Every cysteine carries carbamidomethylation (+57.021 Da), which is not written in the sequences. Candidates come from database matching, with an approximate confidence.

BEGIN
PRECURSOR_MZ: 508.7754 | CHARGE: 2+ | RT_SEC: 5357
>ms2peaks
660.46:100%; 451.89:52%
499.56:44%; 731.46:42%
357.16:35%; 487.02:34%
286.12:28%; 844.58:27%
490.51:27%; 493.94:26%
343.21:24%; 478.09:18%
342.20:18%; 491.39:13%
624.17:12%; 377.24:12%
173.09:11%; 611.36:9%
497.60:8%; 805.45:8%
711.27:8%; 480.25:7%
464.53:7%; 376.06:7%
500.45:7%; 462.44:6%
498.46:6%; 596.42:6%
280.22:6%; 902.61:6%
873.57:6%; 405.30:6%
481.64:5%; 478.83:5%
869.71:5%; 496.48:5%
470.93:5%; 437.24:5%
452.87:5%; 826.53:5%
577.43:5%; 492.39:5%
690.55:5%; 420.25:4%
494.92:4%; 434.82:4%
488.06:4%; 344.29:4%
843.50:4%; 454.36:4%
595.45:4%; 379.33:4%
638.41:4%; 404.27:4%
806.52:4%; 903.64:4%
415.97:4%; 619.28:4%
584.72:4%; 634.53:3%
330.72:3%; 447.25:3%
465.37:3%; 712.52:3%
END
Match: [Carbamyl]-EIAPALMTK (prob. 0.90)
PTMs: carbamylation on the N-terminus; Elemental formula: C44H77N11O14S; Calculated mass: 1015.5372 Da; Matched intensity: 40%; Cleavages seen: 5 of 8; Protein match: Large ribosomal subunit protein uL5 (rplE, P12877); Protein positions: 11-19; Protein's organism: Bacillus subtilis; Residues the ladder does not order: A5-L6, M7-K9
Peak annotations: 173.09 b1; 286.12 b2; 357.16 b3; 379.33 y3; 454.36 b4; 499.56 p-H2O²⁺; 638.41 b6; 660.46 y6; 731.46 y7; 826.53 y8-H2O; 844.58 y8

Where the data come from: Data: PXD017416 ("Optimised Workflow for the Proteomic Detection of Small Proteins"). The sample material stems from Bacillus subtilis subsp. subtilis str. 168. Recorded for this sample: strain: 168 trp+; material: cells; extract: Lys-C digest; method: LTQ Orbitrap Elite, CID. Fragmentation technique: CID. The fragment scans are low resolution (about ±0.5 m/z).